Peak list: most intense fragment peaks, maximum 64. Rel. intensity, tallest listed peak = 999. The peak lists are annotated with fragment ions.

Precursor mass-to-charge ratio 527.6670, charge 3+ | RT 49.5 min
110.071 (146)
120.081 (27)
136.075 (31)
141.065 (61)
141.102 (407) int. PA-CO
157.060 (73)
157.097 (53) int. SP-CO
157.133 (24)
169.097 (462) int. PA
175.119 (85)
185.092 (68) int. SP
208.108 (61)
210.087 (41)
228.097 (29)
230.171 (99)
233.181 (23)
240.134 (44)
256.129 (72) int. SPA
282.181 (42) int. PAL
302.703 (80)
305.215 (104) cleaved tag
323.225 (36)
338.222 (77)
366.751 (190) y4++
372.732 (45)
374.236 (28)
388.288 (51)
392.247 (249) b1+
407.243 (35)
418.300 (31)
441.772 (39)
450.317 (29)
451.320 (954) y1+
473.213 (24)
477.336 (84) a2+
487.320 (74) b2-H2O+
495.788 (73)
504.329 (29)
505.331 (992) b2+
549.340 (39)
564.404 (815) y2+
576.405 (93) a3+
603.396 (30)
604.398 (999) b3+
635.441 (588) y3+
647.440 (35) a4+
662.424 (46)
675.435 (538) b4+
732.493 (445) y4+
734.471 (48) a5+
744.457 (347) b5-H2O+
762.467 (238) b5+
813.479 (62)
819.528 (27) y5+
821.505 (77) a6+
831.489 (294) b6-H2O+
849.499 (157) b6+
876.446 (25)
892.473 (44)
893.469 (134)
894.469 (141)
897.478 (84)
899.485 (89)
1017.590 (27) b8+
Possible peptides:
- [TMTpro]-SLVASSPALK[TMTpro], probability 99%
Calculated mass: 1579.9794 Da
Precursor mass error: -0.2 ppm
Share of listed intensity explained: 81%
Cleavages seen: 9 of 9
Protein: HEAT repeat-containing protein 5A (HEATR5A, Q86XA9)
Precursor neutral mass: 1579.979 Da
Order taken from the database: none

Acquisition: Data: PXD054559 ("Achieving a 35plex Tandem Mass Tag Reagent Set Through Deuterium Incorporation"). The sample was obtained from Homo sapiens. Sample conditions: material: cells. The proteins were cleaved with trypsin. MS2 fragmentation method: HCD.